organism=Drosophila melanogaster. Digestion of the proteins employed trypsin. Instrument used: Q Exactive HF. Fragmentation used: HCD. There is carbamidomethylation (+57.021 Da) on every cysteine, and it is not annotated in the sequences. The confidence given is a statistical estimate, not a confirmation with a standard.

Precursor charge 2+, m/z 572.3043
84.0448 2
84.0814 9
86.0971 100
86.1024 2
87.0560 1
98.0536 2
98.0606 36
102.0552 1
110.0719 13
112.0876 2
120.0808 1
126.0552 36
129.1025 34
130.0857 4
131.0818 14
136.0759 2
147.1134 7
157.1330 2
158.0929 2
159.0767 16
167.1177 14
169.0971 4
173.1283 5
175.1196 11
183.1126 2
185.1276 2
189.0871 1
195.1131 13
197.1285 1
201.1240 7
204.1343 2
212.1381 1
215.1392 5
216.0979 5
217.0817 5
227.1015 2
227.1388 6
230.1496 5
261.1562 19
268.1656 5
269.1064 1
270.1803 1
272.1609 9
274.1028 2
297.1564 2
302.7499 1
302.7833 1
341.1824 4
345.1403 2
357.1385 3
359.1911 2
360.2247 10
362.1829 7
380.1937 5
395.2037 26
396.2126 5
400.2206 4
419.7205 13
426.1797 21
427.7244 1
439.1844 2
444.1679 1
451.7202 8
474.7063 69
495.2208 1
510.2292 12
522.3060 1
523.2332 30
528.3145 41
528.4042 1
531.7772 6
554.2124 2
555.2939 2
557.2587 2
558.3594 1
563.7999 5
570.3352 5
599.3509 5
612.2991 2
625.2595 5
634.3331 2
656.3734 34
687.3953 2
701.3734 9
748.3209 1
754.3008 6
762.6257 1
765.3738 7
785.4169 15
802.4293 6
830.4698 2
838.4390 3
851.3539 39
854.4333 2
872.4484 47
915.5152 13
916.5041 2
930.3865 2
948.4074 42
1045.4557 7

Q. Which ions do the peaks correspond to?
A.
* 84.0448 = imm(E-18)
* 84.0814 = imm(K-17)
* 86.0971 = imm(L/I)
* 102.0552 = imm(E)
* 129.1025 = y1-18
* 130.0857 = y1-17
* 131.0818 = a2
* 147.1134 = y1
* 159.0767 = b2
* 204.1343 = y2
* 261.1562 = y3
* 268.1656 = internal PAV
* 272.1609 = b3
* 274.1028 = internal SEG
* 297.1564 = internal GAPA
* 341.1824 = b4-18
* 345.1403 = internal SEGA
* 359.1911 = b4
* 360.2247 = y4
* 427.7244 = y10-18(2+)
* 528.3145 = y6
* 599.3509 = y7
* 656.3734 = y8
* 785.4169 = y9
* 854.4333 = y10-18
* 872.4484 = y10

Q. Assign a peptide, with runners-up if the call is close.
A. SAISEGAPAVGGK [very strong, 99%]

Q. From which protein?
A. Ryanodine receptor (RyR, Q24498), residues 3587 to 3599.